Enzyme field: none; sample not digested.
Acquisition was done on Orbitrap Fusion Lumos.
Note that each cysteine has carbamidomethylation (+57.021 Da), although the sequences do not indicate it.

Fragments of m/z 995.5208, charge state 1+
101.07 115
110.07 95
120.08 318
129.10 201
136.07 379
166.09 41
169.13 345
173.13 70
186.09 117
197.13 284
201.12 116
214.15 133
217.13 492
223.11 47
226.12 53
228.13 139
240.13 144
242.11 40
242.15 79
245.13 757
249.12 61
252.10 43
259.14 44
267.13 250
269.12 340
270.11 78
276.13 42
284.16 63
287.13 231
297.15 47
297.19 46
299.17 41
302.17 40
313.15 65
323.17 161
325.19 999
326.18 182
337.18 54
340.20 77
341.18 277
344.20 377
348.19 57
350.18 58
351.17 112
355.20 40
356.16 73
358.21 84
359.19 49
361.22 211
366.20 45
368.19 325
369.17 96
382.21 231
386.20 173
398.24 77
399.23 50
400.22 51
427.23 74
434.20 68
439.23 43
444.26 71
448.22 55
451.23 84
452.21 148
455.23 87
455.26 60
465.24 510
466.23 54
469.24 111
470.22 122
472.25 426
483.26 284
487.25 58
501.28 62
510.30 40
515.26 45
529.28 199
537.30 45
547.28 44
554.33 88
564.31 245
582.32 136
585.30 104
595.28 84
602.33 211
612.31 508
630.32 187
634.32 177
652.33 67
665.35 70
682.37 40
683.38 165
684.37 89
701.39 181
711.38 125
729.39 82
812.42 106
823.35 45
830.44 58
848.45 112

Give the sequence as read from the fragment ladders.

A neutral mass of 994.514 Da follows from the precursor at m/z 995.5208 with charge 1+.

y-ion series, C-terminus onward, starting at 19.018 (water plus a proton):
y1 166.09: +147.07 = F
y2 267.13: +101.04 = T
y3 366.20: +99.07 = V
y 652.33: +286.13 = an unresolved gap
y 848.45: +196.12 = possibly P + V (order not shown)
Last y ion to MH+: 147.07 = F

b-ion series, N-terminus onward, starting at 1.007 (a proton):
b2 245.13: +244.12 = possibly F + P, or L/I + M (order not shown)
b3 344.20: +99.07 = V
b4 472.25: +128.05 = Q
b5 529.28: +57.03 = G
b6 630.32: +101.04 = T
b7 729.39: +99.07 = V
b8 830.44: +101.05 = T
From the final b ion to the full peptide (MH+, water subtracted): 147.07 = F

Across the two ladders, b 245.13 to the complement of y 848.45: 97.05 = P

Spectrum assigned to FPVQGTVTF (calc. 994.512 Da).

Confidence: near certain, 99%
Peak assignments:
  101.07 Q immonium
  120.08 F immonium
  166.09 y1+
  217.13 a2+
  245.13 b2+
  249.12 y2-H2O+
  267.13 y2+
  269.12 internal QGT-H2O
  284.16 internal TVT-H2O
  287.13 internal QGT
  302.17 internal TVT
  325.19 internal PVQ
  344.20 b3+
  348.19 y3-H2O+
  359.19 internal GTVT
  366.20 y3+
  382.21 internal PVQG
  386.20 internal VQGT
  444.26 a4+
  455.23 b4-NH3+
  472.25 b4+
  483.26 internal PVQGT
  501.28 a5+
  529.28 b5+
  582.32 internal PVQGTV
  602.33 a6+
  612.31 b6-H2O+
  630.32 b6+
  634.32 y6-H2O+
  652.33 y6+
  701.39 a7+
  711.38 b7-H2O+
  729.39 b7+
  812.42 b8-H2O+
  830.44 b8+
  848.45 y8+